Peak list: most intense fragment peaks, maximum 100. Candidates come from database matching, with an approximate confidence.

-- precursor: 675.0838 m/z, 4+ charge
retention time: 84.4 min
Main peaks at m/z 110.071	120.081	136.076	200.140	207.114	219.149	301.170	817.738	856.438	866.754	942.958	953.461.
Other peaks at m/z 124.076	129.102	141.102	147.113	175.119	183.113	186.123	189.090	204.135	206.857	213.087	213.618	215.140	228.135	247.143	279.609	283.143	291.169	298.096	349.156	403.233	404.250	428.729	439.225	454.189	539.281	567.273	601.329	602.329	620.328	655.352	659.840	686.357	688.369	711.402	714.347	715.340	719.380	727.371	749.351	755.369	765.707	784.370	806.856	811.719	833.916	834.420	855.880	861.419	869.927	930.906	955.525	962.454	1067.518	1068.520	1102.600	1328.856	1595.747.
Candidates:
1. VFGVC[Carbamidomethyl]HIFASFNDTFVHVTDLSGK 99%
Chemical formula: C124H181N31O35S
Monoisotopic mass: 2696.3057 Da
Cleavages seen: 16 of 23
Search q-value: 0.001
Protein match: Small ribosomal subunit protein uS11 (Rps14, P62264)
Protein's organism: Mus musculus
Marked peaks:
110.071	imm(H)
120.081	imm(F)
129.102	y1-H2O
147.113	y1
186.123	y2-H2O
204.135	y2
219.149	a2
247.143	b2
291.169	y3
298.096	int C[Carbamidomethyl]H
403.233	b4
404.250	y4
428.729	y8 2+
454.189	int GVC[Carbamidomethyl]H
602.329	y11 2+
620.328	y6
659.840	y12 2+
719.380	y7
765.707	y20 3+
817.738	y22 3+
833.916	y15 2+
834.420	y15 2+ isotope
856.438	y8
866.754	y23 3+
942.958	y17 2+
955.525	y9
1102.600	y10
1595.747	b14

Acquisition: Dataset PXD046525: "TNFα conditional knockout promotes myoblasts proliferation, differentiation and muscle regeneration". The sample was taken from Mus musculus. Conditions of this sample: material: primary myoblasts; genotype: floxed control (Tnf flox); time: 2 days differentiation; extract: nuclear protein fraction. Peptides were produced with trypsin as the protease. The instrument in this experiment was Orbitrap Exploris 480; ions were fragmented by HCD.